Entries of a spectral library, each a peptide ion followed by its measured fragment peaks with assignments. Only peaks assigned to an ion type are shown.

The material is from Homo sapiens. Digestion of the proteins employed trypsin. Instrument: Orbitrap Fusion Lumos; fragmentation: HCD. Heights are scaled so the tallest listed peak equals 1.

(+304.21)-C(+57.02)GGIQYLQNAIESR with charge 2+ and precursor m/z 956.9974
(1448.741 1.000) "y13"
(262.150 0.753) "y2"
(692.371 0.745) "b4"
(1096.575 0.549) "b7"
(305.213 0.503) "intact tag"
(983.490 0.491) "b6"
(820.429 0.486) "b5"
(579.287 0.457) "b3"
(1221.617 0.457) "y10"
(465.244 0.446) "b1"
(948.481 0.434) "precursor-NH3^2"
(1093.559 0.422) "y9"
(1391.726 0.325) "y12"
(689.357 0.244) "y6"
(1224.630 0.227) "b8"
(1522.798 0.218) "b11"
(504.276 0.189) "y4"
(175.119 0.186) "y1"
Posterior probability: 99%